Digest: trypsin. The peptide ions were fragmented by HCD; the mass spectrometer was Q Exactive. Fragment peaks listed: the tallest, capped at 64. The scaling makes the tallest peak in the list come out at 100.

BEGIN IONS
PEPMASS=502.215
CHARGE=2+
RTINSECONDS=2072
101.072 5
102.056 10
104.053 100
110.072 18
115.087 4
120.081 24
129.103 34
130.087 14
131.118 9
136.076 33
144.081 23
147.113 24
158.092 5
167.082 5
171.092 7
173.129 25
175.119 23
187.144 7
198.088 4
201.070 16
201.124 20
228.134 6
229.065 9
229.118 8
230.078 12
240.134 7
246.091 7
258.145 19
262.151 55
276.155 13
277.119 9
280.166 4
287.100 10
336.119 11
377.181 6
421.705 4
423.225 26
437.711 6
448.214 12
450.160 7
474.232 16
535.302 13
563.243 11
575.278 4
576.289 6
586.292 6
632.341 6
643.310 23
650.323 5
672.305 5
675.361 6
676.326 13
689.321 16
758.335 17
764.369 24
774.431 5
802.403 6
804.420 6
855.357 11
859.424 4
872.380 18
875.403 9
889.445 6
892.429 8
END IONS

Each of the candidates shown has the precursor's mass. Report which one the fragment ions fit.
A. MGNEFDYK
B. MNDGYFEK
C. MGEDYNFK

B, sequence MNDGYFEK. A count of matched b and y ions gives 2 for A, 8 for B and 2 for C.

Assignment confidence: 0.99
Peak labels: {"imm. M": 104.053, "y1-H2O+": 129.103, "imm. Y": 136.076, "y3+": 423.225, "imm. F": 120.081, "y1+": 147.113, "y5+": 643.310, "y2-H2O+": 258.145, "y7+": 872.380, "y6+": 758.335, "y1-NH3+": 130.087, "y2+": 276.155, "y7-NH3+": 855.357, "DGY internal": 336.119, "NDG internal": 287.100, "imm. E": 102.056, "b2-NH3+": 229.065, "NDGY internal": 450.160, "b2+": 246.091, "y4+": 586.292}